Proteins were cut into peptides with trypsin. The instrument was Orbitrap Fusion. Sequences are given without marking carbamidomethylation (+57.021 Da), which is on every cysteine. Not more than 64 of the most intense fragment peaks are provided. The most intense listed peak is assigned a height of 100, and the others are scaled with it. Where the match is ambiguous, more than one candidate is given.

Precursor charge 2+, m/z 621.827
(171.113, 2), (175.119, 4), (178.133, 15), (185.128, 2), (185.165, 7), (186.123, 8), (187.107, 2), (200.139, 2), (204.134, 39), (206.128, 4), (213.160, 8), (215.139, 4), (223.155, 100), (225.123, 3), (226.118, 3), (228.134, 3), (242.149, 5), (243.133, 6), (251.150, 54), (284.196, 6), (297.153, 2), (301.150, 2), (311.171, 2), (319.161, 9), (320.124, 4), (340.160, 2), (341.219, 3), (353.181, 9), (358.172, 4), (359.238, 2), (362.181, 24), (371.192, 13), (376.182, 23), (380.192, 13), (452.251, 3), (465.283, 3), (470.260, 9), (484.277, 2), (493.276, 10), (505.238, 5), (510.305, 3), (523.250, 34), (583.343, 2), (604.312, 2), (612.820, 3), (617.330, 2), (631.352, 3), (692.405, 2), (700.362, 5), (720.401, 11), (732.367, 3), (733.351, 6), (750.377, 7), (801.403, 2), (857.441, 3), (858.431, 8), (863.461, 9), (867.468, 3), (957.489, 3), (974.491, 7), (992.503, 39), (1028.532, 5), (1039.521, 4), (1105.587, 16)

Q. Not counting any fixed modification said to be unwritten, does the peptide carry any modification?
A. No, there is none to report.

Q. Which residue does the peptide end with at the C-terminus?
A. Lysine (K)

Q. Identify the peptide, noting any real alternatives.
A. HIEIQVFGDGK, firm

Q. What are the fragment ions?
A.
204.134	y2
319.161	y3
376.182	y4
523.250	y5
750.377	y7
863.461	y8
992.503	y9
1105.587	y10
251.150	b2
380.192	b3
493.276	b4
311.171	b5^2+
720.401	b6
867.468	b7
1039.521	b9
186.123	y2-H2O
187.107	y2-NH3
301.150	y3-H2O
358.172	y4-H2O
505.238	y5-H2O
732.367	y7-H2O
733.351	y7-NH3
974.491	y9-H2O
362.181	b3-H2O
604.312	b5-NH3
223.155	a2
465.283	a4
692.405	a6
612.820	precursor-H2O^2+
200.139	internal QV-CO
215.139	internal IE-CO
225.123	internal IE-H2O
228.134	internal QV
242.149	internal IQ
243.133	internal IE
320.124	internal FGD
341.219	internal IQV
353.181	internal EIQ-H2O
371.192	internal EIQ
470.260	internal EIQV
484.277	internal IEIQ

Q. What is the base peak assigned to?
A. The peak at m/z 223.155 is a2: the first 2 residues (HI), charge 1+, minus CO.

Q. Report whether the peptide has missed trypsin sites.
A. No site was missed.

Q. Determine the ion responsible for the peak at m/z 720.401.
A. The peak at m/z 720.401 is b6: the first 6 residues (HIEIQV), charge 1+.

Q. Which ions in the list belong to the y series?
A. y2, y3, y4, y5, y7, y8, y9 and y10.